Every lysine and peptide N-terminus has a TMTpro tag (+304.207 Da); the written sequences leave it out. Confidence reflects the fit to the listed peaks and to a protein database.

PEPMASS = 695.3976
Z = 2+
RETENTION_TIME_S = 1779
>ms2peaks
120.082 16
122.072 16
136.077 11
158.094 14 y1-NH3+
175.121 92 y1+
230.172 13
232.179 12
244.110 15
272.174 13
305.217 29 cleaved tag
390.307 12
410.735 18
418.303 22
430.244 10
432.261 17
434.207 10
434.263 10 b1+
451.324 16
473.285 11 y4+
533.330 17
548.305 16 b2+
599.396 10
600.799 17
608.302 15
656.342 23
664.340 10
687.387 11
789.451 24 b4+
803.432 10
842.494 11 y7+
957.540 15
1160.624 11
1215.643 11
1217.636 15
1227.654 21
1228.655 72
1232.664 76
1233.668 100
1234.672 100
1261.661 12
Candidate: ENLQQAQVR
Confidence: 99%
Competing matches: -
Elemental formula: C52[13C]7H101N17[15N]2O19 | Matched intensity: 22% | Backbone bonds with an ion: 5 of 8 | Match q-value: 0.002 | Neutral mass: 1388.781 Da

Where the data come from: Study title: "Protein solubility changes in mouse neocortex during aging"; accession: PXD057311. Organism of origin: Mus musculus. The study examines how protein solubility changes in mouse neocortex during aging, profiling the insoluble proteome (insolubilome) as a readout of proteostasis. Neocortex tissue fractions from mice of different ages were labelled with 18-plex TMT, pooled and fractionated, so every run contains all conditions. Sample conditions: run type: fraction series; material: neocortex; fraction: basic pH fraction 42. Protease used: trypsin. These are HCD spectra acquired on Orbitrap Exploris 480.